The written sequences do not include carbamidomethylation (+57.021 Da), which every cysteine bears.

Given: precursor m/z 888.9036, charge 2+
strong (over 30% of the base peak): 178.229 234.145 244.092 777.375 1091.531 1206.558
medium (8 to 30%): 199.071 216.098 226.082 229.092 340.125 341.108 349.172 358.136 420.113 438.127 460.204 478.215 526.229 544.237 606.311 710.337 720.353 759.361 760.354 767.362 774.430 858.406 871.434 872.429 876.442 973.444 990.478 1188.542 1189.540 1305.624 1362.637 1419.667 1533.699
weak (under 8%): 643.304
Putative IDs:
1. NENGGVDTNVGNKEDSK, almost certain
Modified residues: none
Formula: C69H113N23O32
Calculated mass: 1775.7922 Da
Precursor error: +0.3 ppm
Matched intensity: 71%
Bonds covered: 14 of 16
Assignments: 216.098 -> a2, 226.082 -> b2-H2O, 229.092 -> int(NGG), 234.145 -> y2, 244.092 -> b2, 340.125 -> b3-H2O, 341.108 -> b3-NH3, 349.172 -> y3, 358.136 -> b3, 460.204 -> y4-H2O, 478.215 -> y4, 606.311 -> y5, 710.337 -> y14²⁺, 720.353 -> y6, 759.361 -> y7-H2O, 760.354 -> y7-NH3, 767.362 -> y15²⁺, 777.375 -> y7, 876.442 -> y8, 973.444 -> y9-NH3, 990.478 -> y9, 1091.531 -> y10, 1188.542 -> y11-H2O, 1189.540 -> y11-NH3, 1206.558 -> y11, 1305.624 -> y12, 1362.637 -> y13, 1419.667 -> y14, 1533.699 -> y15

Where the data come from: The sample material stems from Arabidopsis thaliana. The study asks whether the Arabidopsis histone chaperone ASF1 works with the HIRA (H3.3) or CAF-1 (H3.1) deposition pathway. Immunoprecipitation-mass spectrometry of tagged ASF1A and ASF1B from inflorescences identified interacting proteins, alongside genetic, chromatin and transcriptomic analyses of asf1 mutants. Proteins were subjected to digestion with trypsin. Fragmented by HCD.